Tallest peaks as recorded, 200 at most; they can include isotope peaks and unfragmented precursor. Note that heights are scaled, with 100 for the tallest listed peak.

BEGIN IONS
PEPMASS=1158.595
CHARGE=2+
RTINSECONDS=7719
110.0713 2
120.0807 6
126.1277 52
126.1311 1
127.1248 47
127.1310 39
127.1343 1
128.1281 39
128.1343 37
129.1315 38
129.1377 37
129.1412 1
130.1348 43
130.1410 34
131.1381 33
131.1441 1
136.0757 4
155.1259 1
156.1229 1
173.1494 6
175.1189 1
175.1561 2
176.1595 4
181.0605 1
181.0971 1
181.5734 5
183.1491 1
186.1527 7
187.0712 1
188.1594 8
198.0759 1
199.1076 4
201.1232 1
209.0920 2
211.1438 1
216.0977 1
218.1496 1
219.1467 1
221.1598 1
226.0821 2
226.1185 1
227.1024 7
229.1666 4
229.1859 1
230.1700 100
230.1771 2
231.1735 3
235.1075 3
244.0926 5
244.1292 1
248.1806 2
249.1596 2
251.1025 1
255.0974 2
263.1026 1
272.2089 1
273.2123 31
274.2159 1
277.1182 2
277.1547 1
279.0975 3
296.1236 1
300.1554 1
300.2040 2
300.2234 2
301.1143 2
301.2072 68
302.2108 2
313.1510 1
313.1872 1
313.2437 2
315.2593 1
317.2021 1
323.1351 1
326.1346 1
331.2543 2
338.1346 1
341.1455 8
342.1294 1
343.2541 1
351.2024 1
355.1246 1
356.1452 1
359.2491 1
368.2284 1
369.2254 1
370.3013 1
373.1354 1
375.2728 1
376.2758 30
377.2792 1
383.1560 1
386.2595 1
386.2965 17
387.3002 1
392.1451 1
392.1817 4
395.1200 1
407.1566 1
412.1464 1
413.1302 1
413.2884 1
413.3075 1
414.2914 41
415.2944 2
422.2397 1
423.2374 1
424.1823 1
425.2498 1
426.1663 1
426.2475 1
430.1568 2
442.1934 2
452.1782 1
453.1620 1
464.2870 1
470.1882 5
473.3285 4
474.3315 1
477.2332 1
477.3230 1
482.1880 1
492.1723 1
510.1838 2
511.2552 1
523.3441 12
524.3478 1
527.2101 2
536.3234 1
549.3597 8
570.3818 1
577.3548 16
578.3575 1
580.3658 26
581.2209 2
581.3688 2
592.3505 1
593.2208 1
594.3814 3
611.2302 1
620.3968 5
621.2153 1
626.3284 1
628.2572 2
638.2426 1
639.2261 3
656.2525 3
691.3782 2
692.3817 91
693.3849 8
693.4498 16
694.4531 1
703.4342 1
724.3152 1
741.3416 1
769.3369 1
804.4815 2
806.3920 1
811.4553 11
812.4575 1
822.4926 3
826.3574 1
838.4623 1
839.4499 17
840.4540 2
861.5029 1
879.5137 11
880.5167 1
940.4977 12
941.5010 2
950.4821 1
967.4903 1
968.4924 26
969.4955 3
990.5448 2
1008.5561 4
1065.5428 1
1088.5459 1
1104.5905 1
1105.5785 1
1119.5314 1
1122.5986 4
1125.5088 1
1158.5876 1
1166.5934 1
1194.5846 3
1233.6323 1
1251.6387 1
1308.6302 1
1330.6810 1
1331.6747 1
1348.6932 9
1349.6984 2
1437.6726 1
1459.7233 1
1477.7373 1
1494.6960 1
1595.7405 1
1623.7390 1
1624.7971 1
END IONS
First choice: (tmt)-ALYDFEPENEGELGFK(tmt) - high, 99%
Calculated monoisotopic mass: 2315.1727 Da
Explained intensity: 89%
Bond coverage: 15 of 15
Protein: Endophilin-A1 (Sh3gl2, Q62420)
Organism: Mus musculus
Measured neutral mass: 2315.175 Da
Residues whose order the peaks leave open: none
Peak identities: 376.2758 is y1 | 523.3441 is y2 | 580.3658 is y3 | 693.4498 is y4 | 822.4926 is y5 | 879.5137 is y6 | 1008.5561 is y7 | 1122.5986 is y8 | 1251.6387 is y9 | 626.3284 is y9(2+) | 1348.6932 is y10 | 1477.7373 is y11 | 1624.7971 is y12 | 301.2072 is b1 | 414.2914 is b2 | 577.3548 is b3 | 692.3817 is b4 | 839.4499 is b5 | 968.4924 is b6 | 1065.5428 is b7 | 1194.5846 is b8 | 1308.6302 is b9 | 1437.6726 is b10 | 1494.6960 is b11 | 1623.7390 is b12 | 359.2491 is y1-NH3 | 804.4815 is y5-H2O | 861.5029 is y6-H2O | 990.5448 is y7-H2O | 1104.5905 is y8-H2O | 1105.5785 is y8-NH3 | 1233.6323 is y9-H2O | 1330.6810 is y10-H2O | 1459.7233 is y11-H2O | 950.4821 is b6-H2O | 273.2123 is a1 | 386.2965 is a2 | 549.3597 is a3 | 811.4553 is a5 | 940.4977 is a6 | 1166.5934 is a8 | 1595.7405 is a12 | 1158.5876 is prec(2+) | 187.0712 is int(EG) | 199.1076 is int(EP-CO) | 209.0920 is int(EP-H2O) | 216.0977 is int(EN-CO) | 226.0821 is int(EN-H2O) | 227.1024 is int(EP) | 235.1075 is int(DF-CO) | 244.0926 is int(EN) | 249.1596 is int(LY-CO) | 251.1025 is int(YD-CO) | 263.1026 is int(DF) | 277.1182 is int(FE) | 277.1547 is int(LY) | 279.0975 is int(YD) | 300.1554 is int(GEL) | 301.1143 is int(NEG) | 323.1351 is int(PEN-H2O) | 338.1346 is int(EPE-H2O) | 341.1455 is int(PEN) | 355.1246 is int(ENE-H2O) | 356.1452 is int(EPE) | 373.1354 is int(ENE) | 392.1451 is int(DFE) | 392.1817 is int(LYD) | 426.1663 is int(YDF) | 430.1568 is int(ENEG) | 470.1882 is int(EPEN) | 527.2101 is int(PENEG) | 656.2525 is int(PENEGE) | 120.0807 is imm. F | 136.0757 is imm. Y | 230.1700 is intact tag | 126.1277 is reporter | 126.1311 is reporter | 127.1248 is reporter | 127.1310 is reporter | 127.1343 is reporter | 128.1281 is reporter | 128.1343 is reporter | 129.1315 is reporter | 129.1377 is reporter | 129.1412 is reporter | 130.1348 is reporter | 130.1410 is reporter | 131.1381 is reporter | 131.1441 is reporter | 231.1735 is intact tag 13C | 274.2159 is a1 13C | 302.2108 is b1 13C | 377.2792 is y1 13C | 387.3002 is a2 13C | 415.2944 is b2 13C | 524.3478 is y2 13C | 578.3575 is b3 13C | 581.3688 is y3 13C | 693.3849 is b4 13C | 694.4531 is y4 13C | 812.4575 is a5 13C | 840.4540 is b5 13C | 880.5167 is y6 13C | 941.5010 is a6 13C | 969.4955 is b6 13C | 1331.6747 is y10-H2O 13C | 1349.6984 is y10 13C

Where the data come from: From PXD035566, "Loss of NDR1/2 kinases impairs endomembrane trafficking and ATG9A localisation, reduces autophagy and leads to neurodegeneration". The biological material was derived from Mus musculus. The study asks how loss of the kinases NDR1 and NDR2 in neurons affects brain proteostasis, endocytosis and autophagy. Hippocampi from five neuron-specific Ndr1/2 double knockout mice and five control littermates at postnatal day 20 were TMT 10-plex labelled and analysed for total proteome and phosphoproteome. Only two runs are deposited: one high-pH fraction of the total proteome acquired with two fragmentation methods. Experimental condition: strain: C57BL/6J background; material: hippocampus; time: postnatal day 20; extract: total proteome (phospho-enrichment flow-through), high-pH reversed-phase fraction; tmt mix: 5 control and 5 Ndr1/2 double knockout hippocampi; fraction: high-pH fraction 4. Peptides were produced with trypsin as the protease. Acquired on Orbitrap Eclipse with HCD.